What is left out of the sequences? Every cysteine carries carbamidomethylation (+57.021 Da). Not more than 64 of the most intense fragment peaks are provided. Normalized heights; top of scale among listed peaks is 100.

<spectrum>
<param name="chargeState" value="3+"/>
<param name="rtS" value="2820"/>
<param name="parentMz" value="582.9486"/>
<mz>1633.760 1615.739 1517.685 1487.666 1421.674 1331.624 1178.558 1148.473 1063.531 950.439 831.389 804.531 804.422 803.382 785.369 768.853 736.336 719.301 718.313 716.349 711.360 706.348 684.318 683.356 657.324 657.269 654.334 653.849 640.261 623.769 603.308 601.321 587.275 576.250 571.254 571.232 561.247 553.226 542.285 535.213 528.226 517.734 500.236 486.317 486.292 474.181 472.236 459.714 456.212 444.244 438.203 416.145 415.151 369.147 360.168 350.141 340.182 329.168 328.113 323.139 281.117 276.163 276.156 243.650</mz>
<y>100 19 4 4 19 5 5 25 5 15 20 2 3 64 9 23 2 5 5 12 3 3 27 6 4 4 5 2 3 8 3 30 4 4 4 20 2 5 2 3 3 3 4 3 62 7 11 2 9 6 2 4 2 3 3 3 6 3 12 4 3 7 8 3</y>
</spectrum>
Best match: IPDDQNLFSDDPLEK at M+1
Est. probability: 50%
Next best: IPDDQN(deam)LFSDDPLEK, 45%
The 1 Da shift has two readings: isotope or deamidation.
Precursor neutral mass: 1745.824 Da (M+1 peak)
Ions assigned, assuming the first: y4++ 243.650 | y2 276.156 | PDD internal 328.113 | y4 486.292 | y5 601.321 | y6 716.349 | y7-H2O 785.369 | y7 803.382 | y8 950.439 | y9 1063.531 | y13-H2O 1517.685

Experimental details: The sample: extract: PBS wash with protease inhibitors. The proteins were cleaved with trypsin. The spectra were recorded on timsTOF Pro.